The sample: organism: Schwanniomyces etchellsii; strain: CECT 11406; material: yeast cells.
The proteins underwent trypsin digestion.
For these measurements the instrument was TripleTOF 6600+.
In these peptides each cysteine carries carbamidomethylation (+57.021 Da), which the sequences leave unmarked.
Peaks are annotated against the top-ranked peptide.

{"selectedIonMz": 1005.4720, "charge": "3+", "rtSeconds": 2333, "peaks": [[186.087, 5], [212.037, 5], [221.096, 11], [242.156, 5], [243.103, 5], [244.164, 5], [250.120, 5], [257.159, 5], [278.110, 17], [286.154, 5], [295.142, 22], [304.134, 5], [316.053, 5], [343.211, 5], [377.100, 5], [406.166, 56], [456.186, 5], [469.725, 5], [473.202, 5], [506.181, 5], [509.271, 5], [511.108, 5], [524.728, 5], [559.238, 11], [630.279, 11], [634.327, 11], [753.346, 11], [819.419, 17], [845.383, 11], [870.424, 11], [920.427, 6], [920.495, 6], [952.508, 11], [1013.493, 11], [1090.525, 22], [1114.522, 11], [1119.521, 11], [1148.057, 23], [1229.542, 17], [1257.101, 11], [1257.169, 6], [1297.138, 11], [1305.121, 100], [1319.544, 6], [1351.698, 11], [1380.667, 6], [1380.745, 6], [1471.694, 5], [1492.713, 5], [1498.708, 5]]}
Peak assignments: internal GQ = 186.087; b2 = 221.096; y2 = 244.164; a3 = 250.120; b3 = 278.110; b4 = 406.166; y5 = 634.327; y14²⁺ = 845.383; y18²⁺ = 1090.525; y9 = 1114.522; y10 = 1229.542; y22²⁺ = 1305.121; b14-H2O = 1492.713
Proposed sequence: YGGQPFANEFLTANFKDTYESWFGPK
Est. probability: 0.90
Modifications: none; Chemical formula: C143H192N32O41; Matched intensity: 48%; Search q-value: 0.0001